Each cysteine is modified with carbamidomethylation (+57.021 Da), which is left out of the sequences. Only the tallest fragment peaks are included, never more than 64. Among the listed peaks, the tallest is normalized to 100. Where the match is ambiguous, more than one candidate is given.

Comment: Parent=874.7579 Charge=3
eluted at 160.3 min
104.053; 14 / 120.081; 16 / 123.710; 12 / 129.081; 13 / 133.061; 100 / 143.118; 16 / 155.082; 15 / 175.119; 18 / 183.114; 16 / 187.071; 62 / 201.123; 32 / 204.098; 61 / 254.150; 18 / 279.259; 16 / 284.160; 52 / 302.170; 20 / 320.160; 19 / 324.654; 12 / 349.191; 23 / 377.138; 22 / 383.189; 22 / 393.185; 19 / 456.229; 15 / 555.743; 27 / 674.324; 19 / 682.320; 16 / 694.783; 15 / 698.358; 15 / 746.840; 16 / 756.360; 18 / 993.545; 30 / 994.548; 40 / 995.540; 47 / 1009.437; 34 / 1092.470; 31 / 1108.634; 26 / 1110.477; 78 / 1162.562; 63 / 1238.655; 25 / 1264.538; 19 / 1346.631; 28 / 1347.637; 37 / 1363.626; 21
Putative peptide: TPGHPENFETPGVEVTTGPLGMGIAN
Confidence: fairly high
Other possibilities: none
Modified residues: none; Formula: C114H176N30O39S; Error: +3.3 ppm; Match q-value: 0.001; Protein: transketolase (LOC112282252, A0A2K1KHY8); Position in protein: 183-208; Taxon: Physcomitrium patens; Observed mass: 2621.252 Da; Termini: one end was not made by the enzyme; Order not shown by the fragments: T1-H4, P5-E9, P11-G12, V15-I24
Fragment assignments:
104.053; 14 immonium M / 120.081; 16 immonium F / 123.710; 12 unassigned / 129.081; 13 unassigned / 133.061; 100 y1 / 143.118; 16 unassigned / 155.082; 15 internal PG / 175.119; 18 unassigned / 183.114; 16 internal VT-H2O / 187.071; 62 y2-NH3 / 201.123; 32 internal VT / 204.098; 61 y2 / 254.150; 18 internal PGV / 279.259; 16 unassigned / 284.160; 52 internal VTT-H2O / 302.170; 20 internal VTT / 320.160; 19 unassigned / 324.654; 12 unassigned / 349.191; 23 unassigned / 377.138; 22 unassigned / 383.189; 22 internal PGVE / 393.185; 19 b4 / 456.229; 15 internal PLGMG / 555.743; 27 b10^2 / 674.324; 19 unassigned / 682.320; 16 b13^2 / 694.783; 15 unassigned / 698.358; 15 unassigned / 746.840; 16 b14^2 / 756.360; 18 unassigned / 993.545; 30 unassigned / 994.548; 40 unassigned / 995.540; 47 unassigned / 1009.437; 34 b9 / 1092.470; 31 b10-H2O / 1108.634; 26 unassigned / 1110.477; 78 b10 / 1162.562; 63 unassigned / 1238.655; 25 unassigned / 1264.538; 19 b12 / 1346.631; 28 unassigned / 1347.637; 37 unassigned / 1363.626; 21 b13

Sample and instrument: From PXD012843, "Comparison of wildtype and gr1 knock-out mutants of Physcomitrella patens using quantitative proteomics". Species sampled: Physcomitrium patens. The sample: material: protonema; treatment: high light; time: 1 h; mixed genotypes: wild type background (plastid roGFP2 sensor line) and gr1 knockout. Proteins were proteolysed with trypsin. Which instrument and fragmentation? Q Exactive and HCD.